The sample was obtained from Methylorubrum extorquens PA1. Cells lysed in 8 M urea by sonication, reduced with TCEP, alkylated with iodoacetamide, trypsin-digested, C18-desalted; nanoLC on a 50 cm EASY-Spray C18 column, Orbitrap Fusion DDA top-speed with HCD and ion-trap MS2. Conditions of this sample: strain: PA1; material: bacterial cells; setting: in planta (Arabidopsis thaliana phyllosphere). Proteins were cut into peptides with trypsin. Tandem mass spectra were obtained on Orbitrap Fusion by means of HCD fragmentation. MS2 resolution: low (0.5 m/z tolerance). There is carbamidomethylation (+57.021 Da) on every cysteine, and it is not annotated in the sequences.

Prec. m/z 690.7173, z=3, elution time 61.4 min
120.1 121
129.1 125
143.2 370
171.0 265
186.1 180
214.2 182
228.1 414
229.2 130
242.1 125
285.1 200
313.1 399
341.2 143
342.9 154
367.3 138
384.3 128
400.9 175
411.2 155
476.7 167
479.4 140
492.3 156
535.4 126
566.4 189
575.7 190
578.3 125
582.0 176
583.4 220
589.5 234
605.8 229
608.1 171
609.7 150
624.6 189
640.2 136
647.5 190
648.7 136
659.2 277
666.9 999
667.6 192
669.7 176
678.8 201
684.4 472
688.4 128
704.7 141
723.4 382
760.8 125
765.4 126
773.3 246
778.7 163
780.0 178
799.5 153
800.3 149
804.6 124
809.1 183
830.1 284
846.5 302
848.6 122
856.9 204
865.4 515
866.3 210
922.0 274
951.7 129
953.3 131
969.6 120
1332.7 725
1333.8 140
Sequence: VAGLANVLPSSTNPTRPFTK
Estimated confidence: 0.99
Modifications: none | Molecular formula: C92H152N26O28 | Precursor mass error: +1.5 ppm | Intensity explained: 38% | Bonds covered: 7 of 19 | Protein match: Urease subunit alpha (ureC, A0AAX3W9K3) | Location: 294-313 | Protein's organism: Methylorubrum extorquens
Assigned peaks:
666.9: y12 2+
1332.7: y12
865.4: y16 2+
228.1: b3
313.1: b7 2+ or a4
723.4: y13 2+
143.2: a2
846.5: y7
922.0: y17 2+
773.3: y14 2+
492.3: y4
341.2: b4
1333.8: y12 M+1
129.1: y1-H2O
120.1: immonium F